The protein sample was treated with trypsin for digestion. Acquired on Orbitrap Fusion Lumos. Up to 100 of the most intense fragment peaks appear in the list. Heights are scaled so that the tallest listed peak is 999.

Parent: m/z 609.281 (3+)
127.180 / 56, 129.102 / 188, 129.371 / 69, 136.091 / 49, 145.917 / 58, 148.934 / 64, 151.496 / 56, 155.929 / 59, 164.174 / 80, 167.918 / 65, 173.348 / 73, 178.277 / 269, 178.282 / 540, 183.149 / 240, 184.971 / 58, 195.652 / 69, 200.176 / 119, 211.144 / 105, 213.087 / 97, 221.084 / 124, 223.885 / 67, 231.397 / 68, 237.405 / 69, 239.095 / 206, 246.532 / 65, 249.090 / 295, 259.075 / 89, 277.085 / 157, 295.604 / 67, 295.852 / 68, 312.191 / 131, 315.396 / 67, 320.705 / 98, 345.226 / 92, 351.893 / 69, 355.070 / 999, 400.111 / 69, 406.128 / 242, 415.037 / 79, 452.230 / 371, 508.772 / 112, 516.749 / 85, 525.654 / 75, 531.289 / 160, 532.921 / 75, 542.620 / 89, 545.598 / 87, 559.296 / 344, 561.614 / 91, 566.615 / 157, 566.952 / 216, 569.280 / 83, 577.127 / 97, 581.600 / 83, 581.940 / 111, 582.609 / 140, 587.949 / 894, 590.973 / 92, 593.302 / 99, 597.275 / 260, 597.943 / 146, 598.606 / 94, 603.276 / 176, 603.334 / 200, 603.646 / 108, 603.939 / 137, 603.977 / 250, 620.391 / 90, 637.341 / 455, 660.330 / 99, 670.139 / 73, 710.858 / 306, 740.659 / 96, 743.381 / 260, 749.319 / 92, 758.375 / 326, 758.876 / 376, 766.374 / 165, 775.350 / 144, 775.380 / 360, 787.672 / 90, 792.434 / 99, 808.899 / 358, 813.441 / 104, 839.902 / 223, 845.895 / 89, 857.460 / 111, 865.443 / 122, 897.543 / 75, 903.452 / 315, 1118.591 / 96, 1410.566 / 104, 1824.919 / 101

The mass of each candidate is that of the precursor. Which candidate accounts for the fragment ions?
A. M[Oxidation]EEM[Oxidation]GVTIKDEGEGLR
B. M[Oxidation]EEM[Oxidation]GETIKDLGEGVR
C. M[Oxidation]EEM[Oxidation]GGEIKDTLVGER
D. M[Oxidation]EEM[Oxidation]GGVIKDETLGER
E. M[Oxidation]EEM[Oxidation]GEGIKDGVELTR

Answer: A
Match counts for b and y ions: 14 for A, 6 for B, 6 for C, 6 for D and 6 for E.

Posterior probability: 99%
Interpreted peaks: y3 = 345.226 | y5 = 531.289 | y6 = 660.330 | y7 = 775.350 | y8 = 903.452 | y8(2+) = 452.230 | y9(2+) = 508.772 | y10(2+) = 559.296 | y12(2+) = 637.341 | y13(2+) = 710.858 | y14(2+) = 775.380 | y15(2+) = 839.902 | b2 = 277.085 | b3 = 406.128 | y2-NH3(2+) = 136.091 | y14-CH4SO(2+) = 743.381 | y14-H2O(2+) = 766.374 | b2-CH4SO = 213.087 | b2-H2O = 259.075 | a2 = 249.090 | precursor-CH4SO(3+) = 587.949 | precursor-H2O(3+) = 603.276